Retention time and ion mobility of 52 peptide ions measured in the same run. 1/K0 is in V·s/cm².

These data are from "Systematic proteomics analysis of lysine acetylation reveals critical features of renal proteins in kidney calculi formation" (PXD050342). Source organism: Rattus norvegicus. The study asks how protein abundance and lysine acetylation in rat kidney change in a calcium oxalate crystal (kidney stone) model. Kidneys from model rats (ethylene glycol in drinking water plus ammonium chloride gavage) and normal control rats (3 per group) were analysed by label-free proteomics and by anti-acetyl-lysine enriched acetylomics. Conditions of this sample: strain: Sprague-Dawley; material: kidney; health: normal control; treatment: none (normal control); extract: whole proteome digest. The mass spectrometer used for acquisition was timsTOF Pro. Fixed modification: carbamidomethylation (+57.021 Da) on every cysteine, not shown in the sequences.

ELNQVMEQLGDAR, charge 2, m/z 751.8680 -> 1/K0 1.048, RT 51.2 min
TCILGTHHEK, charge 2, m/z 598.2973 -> 1/K0 0.963, RT 7.9 min
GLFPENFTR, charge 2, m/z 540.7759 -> 1/K0 0.873, RT 54.7 min
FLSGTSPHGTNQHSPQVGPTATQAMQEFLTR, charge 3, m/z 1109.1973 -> 1/K0 1.220, RT 62.4 min
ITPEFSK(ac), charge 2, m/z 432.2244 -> 1/K0 0.793, RT 23.1 min
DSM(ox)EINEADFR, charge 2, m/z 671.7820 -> 1/K0 0.952, RT 29.3 min
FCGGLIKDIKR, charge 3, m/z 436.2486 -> 1/K0 0.782, RT 26.5 min
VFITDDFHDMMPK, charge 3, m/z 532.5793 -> 1/K0 0.803, RT 65.4 min
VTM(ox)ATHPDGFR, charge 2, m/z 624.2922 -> 1/K0 0.959, RT 10.5 min
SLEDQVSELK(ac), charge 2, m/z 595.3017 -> 1/K0 0.918, RT 38.0 min
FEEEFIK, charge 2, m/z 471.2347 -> 1/K0 0.847, RT 37.6 min
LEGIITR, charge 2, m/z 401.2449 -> 1/K0 0.784, RT 25.4 min
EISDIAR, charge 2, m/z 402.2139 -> 1/K0 0.787, RT 18.6 min
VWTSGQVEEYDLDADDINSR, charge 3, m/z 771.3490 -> 1/K0 1.017, RT 54.9 min
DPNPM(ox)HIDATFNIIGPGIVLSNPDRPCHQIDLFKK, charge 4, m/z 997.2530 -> 1/K0 1.146, RT 76.8 min
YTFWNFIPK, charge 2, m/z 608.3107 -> 1/K0 0.963, RT 79.6 min
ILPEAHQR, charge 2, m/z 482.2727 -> 1/K0 0.884, RT 8.5 min
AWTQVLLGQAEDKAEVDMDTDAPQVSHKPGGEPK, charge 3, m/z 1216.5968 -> 1/K0 1.309, RT 59.1 min
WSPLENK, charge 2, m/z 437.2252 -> 1/K0 0.802, RT 27.6 min
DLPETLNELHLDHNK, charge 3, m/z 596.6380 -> 1/K0 0.867, RT 50.1 min
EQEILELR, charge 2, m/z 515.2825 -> 1/K0 0.876, RT 43.5 min
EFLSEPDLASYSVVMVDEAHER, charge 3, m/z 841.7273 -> 1/K0 1.130, RT 77.1 min
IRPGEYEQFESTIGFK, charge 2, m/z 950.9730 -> 1/K0 1.167, RT 55.1 min
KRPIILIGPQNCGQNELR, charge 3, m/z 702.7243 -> 1/K0 0.903, RT 35.7 min
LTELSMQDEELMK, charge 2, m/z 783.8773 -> 1/K0 1.089, RT 51.4 min
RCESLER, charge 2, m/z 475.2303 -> 1/K0 0.848, RT 6.5 min
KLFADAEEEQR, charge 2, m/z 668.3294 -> 1/K0 0.985, RT 16.6 min
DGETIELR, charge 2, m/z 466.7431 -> 1/K0 0.838, RT 28.8 min
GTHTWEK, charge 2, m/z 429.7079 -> 1/K0 0.803, RT 6.7 min
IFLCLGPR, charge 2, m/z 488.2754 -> 1/K0 0.852, RT 57.3 min
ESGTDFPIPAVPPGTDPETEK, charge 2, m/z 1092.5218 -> 1/K0 1.228, RT 63.3 min
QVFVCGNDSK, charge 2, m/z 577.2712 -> 1/K0 0.918, RT 15.5 min
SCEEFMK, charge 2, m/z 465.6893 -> 1/K0 0.852, RT 16.1 min
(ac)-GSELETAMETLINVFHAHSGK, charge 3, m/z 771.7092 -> 1/K0 0.928, RT 87.2 min
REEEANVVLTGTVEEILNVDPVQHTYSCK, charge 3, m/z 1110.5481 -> 1/K0 1.097, RT 79.0 min
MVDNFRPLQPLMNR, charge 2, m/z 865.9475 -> 1/K0 1.130, RT 56.5 min
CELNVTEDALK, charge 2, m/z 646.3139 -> 1/K0 0.984, RT 37.7 min
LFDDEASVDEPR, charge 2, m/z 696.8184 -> 1/K0 1.012, RT 34.1 min
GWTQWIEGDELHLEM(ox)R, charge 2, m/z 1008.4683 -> 1/K0 1.259, RT 72.4 min
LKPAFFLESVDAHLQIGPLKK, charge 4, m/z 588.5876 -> 1/K0 0.881, RT 74.3 min
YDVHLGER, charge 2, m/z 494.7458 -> 1/K0 0.859, RT 18.1 min
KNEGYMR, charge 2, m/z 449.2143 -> 1/K0 0.808, RT 6.6 min
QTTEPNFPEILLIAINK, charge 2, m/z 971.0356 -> 1/K0 1.185, RT 83.2 min
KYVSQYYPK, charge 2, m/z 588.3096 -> 1/K0 0.961, RT 14.8 min
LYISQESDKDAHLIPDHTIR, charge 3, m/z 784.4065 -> 1/K0 1.057, RT 37.7 min
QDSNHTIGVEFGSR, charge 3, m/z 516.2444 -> 1/K0 0.807, RT 27.5 min
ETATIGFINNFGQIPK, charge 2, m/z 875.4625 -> 1/K0 1.128, RT 74.6 min
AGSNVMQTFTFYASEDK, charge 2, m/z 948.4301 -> 1/K0 1.151, RT 67.8 min
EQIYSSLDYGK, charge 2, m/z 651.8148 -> 1/K0 0.983, RT 34.8 min
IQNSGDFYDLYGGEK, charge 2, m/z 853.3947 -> 1/K0 1.078, RT 49.2 min
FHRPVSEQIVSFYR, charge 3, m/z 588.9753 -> 1/K0 0.858, RT 39.6 min
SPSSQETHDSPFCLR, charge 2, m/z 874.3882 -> 1/K0 1.130, RT 29.7 min